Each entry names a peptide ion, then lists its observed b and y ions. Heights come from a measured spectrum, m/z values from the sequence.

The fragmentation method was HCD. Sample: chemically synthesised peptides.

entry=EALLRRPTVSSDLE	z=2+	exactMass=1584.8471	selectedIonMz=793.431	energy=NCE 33
148.060	3.0 (y1)
201.087	1.0 (b2)
261.145	5.0 (y2)
314.171	10.0 (b3)
427.255	2.0 (b4)
469.283	2.0 (b8(2+))
562.333	2.0 (b10(2+))
583.356	2.0 (b5)
605.849	2.0 (b11(2+))
663.362	100.0 (b12(2+))
719.904	5.0 (b13(2+))
728.910	14.0 (y13(2+))
739.457	3.0 (b6)
847.404	2.0 (y8)
1003.505	3.0 (y9)

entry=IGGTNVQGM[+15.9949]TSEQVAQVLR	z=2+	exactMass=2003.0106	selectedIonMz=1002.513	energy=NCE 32
171.113	17.1 (b2)
175.119	38.6 (y1)
228.134	20.0 (b3)
288.203	25.7 (y2)
329.182	12.9 (b4)
387.271	27.1 (y3)
443.225	17.1 (b5)
515.330	30.0 (y4)
542.293	30.0 (b6)
586.367	51.4 (y5)
685.436	17.1 (y6)
813.494	34.3 (y7)
942.537	15.7 (y8)
1029.569	50.0 (y9)
1130.616	67.1 (y10)
1277.652	15.7 (y11)
1334.673	100.0 (y12)
1462.732	70.0 (y13)
1561.800	21.4 (y14)

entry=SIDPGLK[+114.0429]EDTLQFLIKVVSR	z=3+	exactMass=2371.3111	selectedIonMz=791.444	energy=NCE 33
175.119	9.1 (y1)
201.123	45.5 (b2)
262.151	9.1 (y2)
294.695	6.1 (y5(2+))
316.150	30.3 (b3)
351.237	6.1 (y6(2+))
361.219	21.2 (y3)
407.779	9.1 (y7(2+))
460.288	39.4 (y4)
470.225	6.1 (b5)
481.313	15.1 (y8(2+))
545.343	12.1 (y9(2+))
583.309	9.1 (b6)
588.383	60.6 (y5)
601.885	3.0 (y10(2+))
652.408	9.1 (y11(2+))
701.467	57.5 (y6)
709.922	12.1 (y12(2+))
774.443	33.3 (y13(2+))
814.551	39.4 (y7)
825.446	6.1 (b7)
895.512	57.5 (y14(2+))
952.054	18.2 (y15(2+))
961.619	42.4 (y8)
980.565	27.3 (y16(2+))
1029.091	100.0 (y17(2+))
1086.605	30.3 (y18(2+))
1089.678	30.3 (y9)
1202.762	6.1 (y10)
1303.810	9.1 (y11)
1418.837	9.1 (y12)
1547.879	9.1 (y13)

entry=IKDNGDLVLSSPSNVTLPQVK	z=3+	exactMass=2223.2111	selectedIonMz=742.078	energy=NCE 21
147.113	6.6 (y1)
242.186	1.6 (b2)
246.181	3.3 (y2)
428.232	6.6 (b8(2+))
471.293	68.8 (y4)
484.774	8.2 (b9(2+))
528.290	6.6 (b10(2+))
541.814	100.0 (y10(2+))
571.806	6.6 (b11(2+))
584.377	13.1 (y5)
585.330	22.9 (y11(2+))
620.333	3.3 (b12(2+))
628.846	8.2 (y12(2+))
643.305	4.9 (b6)
663.849	4.9 (b13(2+))
685.424	86.9 (y6)
720.870	11.5 (b14(2+))
734.922	3.3 (y14(2+))
756.389	16.4 (b7)
770.404	36.1 (b15(2+))
784.493	13.1 (y7)
820.928	8.2 (b16(2+))
855.457	37.7 (b8)
877.470	9.8 (b17(2+))
898.536	11.5 (y8)
968.541	18.0 (b9)
985.568	9.8 (y9)
1039.560	3.3 (b20(2+))
1055.573	13.1 (b10)
1082.620	47.5 (y10)
1142.605	31.2 (b11)
1169.652	8.2 (y11)
1256.684	11.5 (y12)
1326.690	1.6 (b13)
1369.769	1.6 (y13)

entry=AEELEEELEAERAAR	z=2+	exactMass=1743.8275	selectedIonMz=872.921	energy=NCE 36
175.119	48.0 (y1)
201.087	100.0 (b2)
246.156	9.0 (y2)
317.193	24.0 (y3)
330.130	85.0 (b3)
401.712	1.0 (y7(2+))
443.214	18.0 (b4)
458.254	32.0 (y8(2+))
473.294	18.0 (y4)
522.775	34.0 (y9(2+))
572.256	11.0 (b5)
587.297	37.0 (y10(2+))
602.337	2.0 (y5)
651.818	12.0 (y11(2+))
673.374	20.0 (y6)
701.299	9.0 (b6)
708.360	46.0 (y12(2+))
772.881	40.0 (y13(2+))
802.417	9.0 (y7)
830.341	9.0 (b7)
837.402	8.0 (y14(2+))
915.501	14.0 (y8)
943.425	5.0 (b8)
1044.543	9.0 (y9)
1173.586	10.0 (y10)
1302.628	10.0 (y11)
1415.713	2.0 (y12)
1428.649	2.0 (b12)
1570.723	5.0 (b14)

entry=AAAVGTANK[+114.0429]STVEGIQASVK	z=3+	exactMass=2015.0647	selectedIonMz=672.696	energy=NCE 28
143.081	37.0 (b2)
147.113	10.0 (y1)
214.119	76.0 (b3)
313.187	20.0 (b4)
333.213	10.0 (y3)
370.208	7.0 (b5)
404.250	13.0 (y4)
471.256	6.0 (b6)
532.309	20.0 (y5)
542.293	4.0 (b7)
645.393	9.0 (y6)
680.875	7.0 (y12(2+))
702.414	65.0 (y7)
737.897	17.0 (y13(2+))
773.415	20.0 (y14(2+))
823.939	19.0 (y15(2+))
831.457	72.0 (y8)
852.450	100.0 (y16(2+))
898.474	5.0 (b9)
901.984	34.0 (y17(2+))
930.525	34.0 (y9)
937.503	24.0 (y18(2+))
1031.573	21.0 (y10)
1086.554	4.0 (b11)
1118.605	38.0 (y11)
1360.743	4.0 (y12)

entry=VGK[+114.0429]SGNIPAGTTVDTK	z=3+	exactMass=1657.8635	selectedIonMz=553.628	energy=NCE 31
147.113	3.0 (y1)
157.097	2.0 (b2)
248.160	24.0 (y2)
329.169	3.0 (b6(2+))
385.711	4.0 (b7(2+))
399.235	6.0 (b3)
434.238	2.0 (b8(2+))
445.235	99.0 (y9(2+))
462.256	3.0 (y4)
486.267	3.0 (b4)
501.777	1.0 (y10(2+))
543.289	4.0 (b5)
563.304	7.0 (y5)
657.331	53.0 (b6)
664.351	7.0 (y6)
721.373	43.0 (y7)
770.416	45.0 (b7)
780.405	1.0 (y15(2+))
792.410	43.0 (y8)
889.463	100.0 (y9)

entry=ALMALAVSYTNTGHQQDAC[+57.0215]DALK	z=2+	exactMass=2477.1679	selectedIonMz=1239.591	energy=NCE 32
147.113	11.1 (y1)
185.128	22.2 (b2)
260.197	15.6 (y2)
316.169	66.7 (b3)
331.234	20.0 (y3)
387.206	100.0 (b4)
500.290	40.0 (b5)
571.327	48.9 (b6)
670.396	17.8 (b7)
677.329	26.7 (y6)
792.356	15.6 (y7)
904.897	15.6 (y16(2+))
920.414	13.3 (y8)
954.431	24.4 (y17(2+))
1048.473	20.0 (y9)
1185.532	15.6 (y10)
1242.553	22.2 (y11)
1343.601	26.7 (y12)
1457.644	20.0 (y13)
1558.691	33.3 (y14)
1721.755	15.6 (y15)
1808.787	42.2 (y16)
1907.855	17.8 (y17)
1978.892	20.0 (y18)

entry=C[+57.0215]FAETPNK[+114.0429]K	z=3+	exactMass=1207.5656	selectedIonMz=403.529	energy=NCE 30
147.113	29.0 (y1)
300.677	41.0 (y4(2+))
308.106	74.0 (b2)
351.201	5.0 (y5(2+))
379.143	100.0 (b3)
389.251	27.0 (y2)
503.294	33.0 (y3)
508.186	46.0 (b4)
600.346	67.0 (y4)
609.234	9.0 (b5)
701.394	13.0 (y5)

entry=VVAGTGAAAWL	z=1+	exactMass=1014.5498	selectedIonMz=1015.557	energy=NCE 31
199.144	35.1 (b2)
270.181	31.6 (b3)
318.181	64.9 (y2)
327.203	26.3 (b4)
428.250	19.3 (b5)
485.272	35.1 (b6)
556.309	100.0 (b7)
627.346	96.5 (b8)
698.383	75.4 (b9)
884.462	40.4 (b10)

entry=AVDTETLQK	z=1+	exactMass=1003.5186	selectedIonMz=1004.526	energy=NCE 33
147.113	9.0 (y1)
171.113	16.0 (b2)
275.171	54.0 (y2)
286.140	38.0 (b3)
387.187	44.0 (b4)
388.255	77.0 (y3)
489.303	100.0 (y4)
516.230	40.0 (b5)
617.278	73.0 (b6)
618.346	24.0 (y5)
719.393	43.0 (y6)
730.362	28.0 (b7)
834.420	37.0 (y7)
858.420	16.0 (b8)